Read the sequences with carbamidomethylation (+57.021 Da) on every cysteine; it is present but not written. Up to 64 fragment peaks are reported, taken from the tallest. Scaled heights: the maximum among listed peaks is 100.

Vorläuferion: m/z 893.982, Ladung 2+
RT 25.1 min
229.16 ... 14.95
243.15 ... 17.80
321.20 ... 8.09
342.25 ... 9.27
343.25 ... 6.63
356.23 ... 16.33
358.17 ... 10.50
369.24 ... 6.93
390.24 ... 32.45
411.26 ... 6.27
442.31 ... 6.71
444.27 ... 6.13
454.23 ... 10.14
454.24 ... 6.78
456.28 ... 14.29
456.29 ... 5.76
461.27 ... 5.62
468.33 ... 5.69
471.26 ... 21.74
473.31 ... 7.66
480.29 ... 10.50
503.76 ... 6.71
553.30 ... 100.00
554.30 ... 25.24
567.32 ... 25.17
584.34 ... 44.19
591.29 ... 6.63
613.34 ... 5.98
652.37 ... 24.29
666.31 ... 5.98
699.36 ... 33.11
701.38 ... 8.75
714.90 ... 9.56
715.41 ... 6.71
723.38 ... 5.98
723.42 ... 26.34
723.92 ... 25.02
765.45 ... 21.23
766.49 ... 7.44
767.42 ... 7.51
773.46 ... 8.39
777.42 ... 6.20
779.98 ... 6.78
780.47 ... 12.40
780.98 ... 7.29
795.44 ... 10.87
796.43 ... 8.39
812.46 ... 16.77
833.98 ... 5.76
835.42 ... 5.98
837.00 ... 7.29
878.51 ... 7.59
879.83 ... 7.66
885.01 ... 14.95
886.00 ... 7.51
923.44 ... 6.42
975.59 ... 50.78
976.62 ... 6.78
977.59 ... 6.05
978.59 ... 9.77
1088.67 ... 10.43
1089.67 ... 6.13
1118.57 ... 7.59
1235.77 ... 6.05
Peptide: DLLNQDLPILVYAGDK
Conf.: 99%
Alternative assignments: none found
Modifications: none | Chemical formula: C81H131N19O26 | Theoretical neutral mass: 1785.9513 Da | Measured neutral mass: 1785.949 Da
Peak identities:
- y5, 553.30
- y9, 975.59
- b5, 584.34
- b6, 699.36
- y4, 390.24
- y13++, 723.42
- y5 13C, 554.30
- b5-NH3, 567.32
- y6, 652.37
- y7, 765.45
- b7, 812.46
- b2, 229.16
- prec-H2O++, 885.01
- b4, 456.28
- b7-NH3, 795.44
- y10, 1088.67
- b3, 342.25
- y8, 878.51
- b10-NH3, 1118.57
- y7 13C, 766.49
- y14++, 779.98
- y9 13C, 976.62
- y10 13C, 1089.67
- y12++, 666.31

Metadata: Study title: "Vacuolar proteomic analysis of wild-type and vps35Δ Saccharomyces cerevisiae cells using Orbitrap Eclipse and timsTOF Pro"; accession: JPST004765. Organism of origin: Saccharomyces cerevisiae. The sample: strain: BY4741; material: isolated vacuoles; genotype: wild type; time: stationary phase. Enzyme used for proteolysis: trypsin. Expect fragment mass errors of up to 0.5 m/z.